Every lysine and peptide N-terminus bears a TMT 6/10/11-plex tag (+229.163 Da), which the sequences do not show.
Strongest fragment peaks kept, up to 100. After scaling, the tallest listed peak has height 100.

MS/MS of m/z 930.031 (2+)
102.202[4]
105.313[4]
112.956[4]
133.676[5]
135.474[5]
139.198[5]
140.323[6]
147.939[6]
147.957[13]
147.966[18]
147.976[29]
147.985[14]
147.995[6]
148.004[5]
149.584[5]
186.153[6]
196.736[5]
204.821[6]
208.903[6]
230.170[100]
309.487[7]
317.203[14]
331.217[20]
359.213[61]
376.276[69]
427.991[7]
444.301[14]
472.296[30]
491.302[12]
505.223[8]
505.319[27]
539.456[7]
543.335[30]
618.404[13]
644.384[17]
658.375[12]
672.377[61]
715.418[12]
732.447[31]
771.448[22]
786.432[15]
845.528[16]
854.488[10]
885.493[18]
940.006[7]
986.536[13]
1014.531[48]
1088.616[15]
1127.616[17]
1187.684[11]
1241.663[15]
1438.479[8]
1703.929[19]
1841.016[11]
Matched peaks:
376.276,y1
505.319,y2
618.404,y3
732.447,y4
845.528,y5
1088.616,y7
1187.684,y8
359.213,b1
472.296,b2
543.335,b3
672.377,b4
771.448,b5
885.493,b6
1014.531,b7
1127.616,b8
1241.663,b9
715.418,y4-NH3
331.217,a1
444.301,a2
644.384,a4
986.536,a7
230.170,whole tag
What it could be:
1. EIAEVNEINLEK (prob. 99%)
Mods: only the fixed ones | Molecular formula: C76[13C]8H141N17[15N]2O27 | Monoisotopic mass: 1858.0453 Da | Explained intensity: 69% | Bond coverage: 11 of 11 | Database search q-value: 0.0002 | Taxon: Canis lupus | Neutral mass: 1858.047 Da

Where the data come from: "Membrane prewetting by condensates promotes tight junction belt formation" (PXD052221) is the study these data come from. Source species: Canis lupus familiaris. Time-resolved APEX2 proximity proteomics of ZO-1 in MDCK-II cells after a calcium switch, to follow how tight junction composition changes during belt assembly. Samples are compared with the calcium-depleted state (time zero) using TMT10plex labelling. Conditions of this sample: strain: MDCK-II. The protein sample was treated with trypsin for digestion. The spectra were recorded on Orbitrap Fusion Lumos.